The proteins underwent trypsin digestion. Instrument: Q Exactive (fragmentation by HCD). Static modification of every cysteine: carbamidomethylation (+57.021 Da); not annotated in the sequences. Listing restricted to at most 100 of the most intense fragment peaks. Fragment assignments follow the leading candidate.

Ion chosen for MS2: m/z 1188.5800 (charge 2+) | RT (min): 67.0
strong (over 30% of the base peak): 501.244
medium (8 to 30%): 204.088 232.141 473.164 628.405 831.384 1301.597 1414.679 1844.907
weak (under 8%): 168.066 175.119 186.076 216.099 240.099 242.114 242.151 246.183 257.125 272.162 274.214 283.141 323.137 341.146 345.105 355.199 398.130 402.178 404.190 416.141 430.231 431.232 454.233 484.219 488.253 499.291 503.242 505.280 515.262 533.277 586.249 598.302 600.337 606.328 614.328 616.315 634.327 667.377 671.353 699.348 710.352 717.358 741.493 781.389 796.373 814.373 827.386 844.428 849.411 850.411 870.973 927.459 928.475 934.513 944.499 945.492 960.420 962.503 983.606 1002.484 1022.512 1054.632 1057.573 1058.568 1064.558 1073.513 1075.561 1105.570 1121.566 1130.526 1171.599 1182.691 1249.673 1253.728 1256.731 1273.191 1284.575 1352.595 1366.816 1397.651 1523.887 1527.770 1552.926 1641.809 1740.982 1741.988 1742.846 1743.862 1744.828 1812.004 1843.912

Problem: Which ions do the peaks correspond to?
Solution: y1 at 175.119 | y2 at 232.141 | y4 at 404.190 | y5 at 501.244 | y6 at 614.328 | y7 at 671.353 | y8 at 831.384 | y9 at 960.420 | y10 at 1073.513 | y11 at 1130.526 | y13 at 1301.597 | y14 at 1414.679 | y15 at 1527.770 | y16 at 1641.809 | y17 at 1742.846 | y18 at 1843.912 | b3 at 216.099 | b6 at 533.277 | b7 at 634.327 | b9 at 849.411 | b10 at 962.503 | b11 at 1075.561 | y5-17 at 484.219 | y13-17 at 1284.575 | y14-17 at 1397.651 | b5-18 at 402.178 | b6-18 at 515.262 | b7-18 at 616.315 | b8-18 at 717.358 | b10-18 at 944.499 | b11-18 at 1057.573 | b11-17 at 1058.568 | b12-18 at 1171.599 | b18-18 at 1744.828 | a6 at 505.280 | a7 at 606.328 | internal GLT at 272.162 | internal LTTN at 430.231 | y17 isotope at 1743.862 | y18 isotope at 1844.907

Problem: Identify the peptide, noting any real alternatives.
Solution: TGGFGLTTNIINGGLECGIPGDGR
Conf.: 0.99

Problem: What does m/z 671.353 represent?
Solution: What appears at m/z 671.353 is y7, namely the last 7 residues (GIPGDGR), charge 1+.

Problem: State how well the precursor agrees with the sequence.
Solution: A theoretical m/z of 1188.5843 puts the error at -3.6 ppm.